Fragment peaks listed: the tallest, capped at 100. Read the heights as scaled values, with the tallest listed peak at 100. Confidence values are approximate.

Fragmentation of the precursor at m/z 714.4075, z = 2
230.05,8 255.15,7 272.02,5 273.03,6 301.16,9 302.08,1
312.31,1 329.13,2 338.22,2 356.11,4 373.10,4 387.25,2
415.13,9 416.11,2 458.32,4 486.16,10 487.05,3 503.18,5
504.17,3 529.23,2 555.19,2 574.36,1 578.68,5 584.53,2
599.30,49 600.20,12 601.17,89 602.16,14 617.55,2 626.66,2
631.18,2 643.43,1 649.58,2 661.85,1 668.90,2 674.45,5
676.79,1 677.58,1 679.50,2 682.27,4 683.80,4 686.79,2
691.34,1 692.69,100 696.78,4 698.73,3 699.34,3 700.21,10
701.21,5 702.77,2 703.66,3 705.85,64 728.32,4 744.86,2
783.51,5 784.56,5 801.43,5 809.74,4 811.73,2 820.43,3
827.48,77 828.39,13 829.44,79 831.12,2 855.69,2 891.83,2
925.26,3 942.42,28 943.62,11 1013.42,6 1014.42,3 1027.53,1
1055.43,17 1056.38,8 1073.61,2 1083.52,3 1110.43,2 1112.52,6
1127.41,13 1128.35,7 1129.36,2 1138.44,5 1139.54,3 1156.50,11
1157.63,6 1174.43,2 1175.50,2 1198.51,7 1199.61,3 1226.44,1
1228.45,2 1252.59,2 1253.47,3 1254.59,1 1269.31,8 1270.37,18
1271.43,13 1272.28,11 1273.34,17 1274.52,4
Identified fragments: y2 (272.02), y3 (373.10), y5 (599.30), y6 (728.32), y7 (827.48), y9 (1013.42), y10 (1127.41), b1 (301.16), b2 (415.13), b4 (601.17), b5 (700.21), b6 (829.44), b8 (1055.43), b9 (1156.50), b10 (1253.47), y3-NH3 (356.11), y10-NH3 (1110.43), b5-H2O (682.27), b9-H2O (1138.44), a1 (273.03), a3 (458.32), y4 or b3 (486.16), y8 or b7 (942.42), b2 iso1 (416.11), y5 iso1 (600.20), b4 iso1 (602.16), b5 iso1 (701.21), y7 iso1 (828.39), y9 iso1 (1014.42), b8 iso1 (1056.38), y10 iso1 (1128.35), b9 iso1 (1157.63), b10 iso1 (1254.59)
Top candidate: [TMT6plex]-ANADVEIITPR (0.99)
Chemical formula: C59[13C]4H107N16[15N]O20 | Calculated monoisotopic mass: 1426.7983 Da | Explained intensity: 56% | Bond coverage: 8 of 10 | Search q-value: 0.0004 | Precursor neutral mass: 1426.800 Da | Order not shown by the fragments: A3-D4

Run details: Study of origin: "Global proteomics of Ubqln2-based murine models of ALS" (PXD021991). The study covers Homo sapiens and Mus musculus. Sample details: material: hippocampus; tmt channels: Ubqln2 knockout and wild type littermates mixed; method: TMT10-plex SPS-MS3, Orbitrap Fusion; fraction: 10. The proteins underwent trypsin digestion. Note that fragmentation was by CID. Fragments were measured at unit resolution, so match them within 0.5 m/z.